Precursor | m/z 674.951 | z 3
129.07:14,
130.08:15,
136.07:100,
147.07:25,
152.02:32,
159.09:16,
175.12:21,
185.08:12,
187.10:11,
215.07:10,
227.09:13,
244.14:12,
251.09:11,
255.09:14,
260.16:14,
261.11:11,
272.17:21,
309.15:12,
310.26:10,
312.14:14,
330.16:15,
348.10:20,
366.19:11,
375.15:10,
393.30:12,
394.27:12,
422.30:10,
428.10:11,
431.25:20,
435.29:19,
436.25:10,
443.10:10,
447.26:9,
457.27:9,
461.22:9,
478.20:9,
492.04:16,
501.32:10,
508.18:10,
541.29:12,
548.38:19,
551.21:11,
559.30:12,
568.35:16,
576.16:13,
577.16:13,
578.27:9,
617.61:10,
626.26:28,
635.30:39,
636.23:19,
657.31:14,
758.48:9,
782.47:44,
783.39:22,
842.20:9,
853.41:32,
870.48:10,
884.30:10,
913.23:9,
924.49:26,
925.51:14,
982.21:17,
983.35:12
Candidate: ASPHS[+79.9663]S[+79.9663]GESVAAFSLYPR
Est. probability: 65%
Competing matches: AS[+79.9663]PHS[+79.9663]SGESVAAFSLYPR (10%); AS[+79.9663]PHSS[+79.9663]GESVAAFSLYPR (10%); ASPHS[+79.9663]SGES[+79.9663]VAAFSLYPR (5%)
The doubt is over which residue is modified.
Source protein: Potassium/sodium hyperpolarization-activated cyclic nucleotide-gated channel 4 (Hcn4, O70507)
Position in protein: 1104-1121
Taxon: Mus musculus
Ions assigned (best match): 136.07 is imm. Y | 159.09 is b2 | 175.12 is y1 | 272.17 is y2 | 375.15 is b4-18 | 435.29 is y3 | 457.27 is b8(2+) | 541.29 is b10-18(2+) | 548.38 is y4 | 635.30 is y5 | 636.23 is y5+i | 782.47 is y6 | 783.39 is y6+i | 853.41 is y7 | 913.23 is b8 | 924.49 is y8 | 925.51 is y8+i

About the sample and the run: The specimen is from Mus musculus. The instrument was Orbitrap Fusion Lumos. Expect fragment mass errors of up to 0.5 m/z.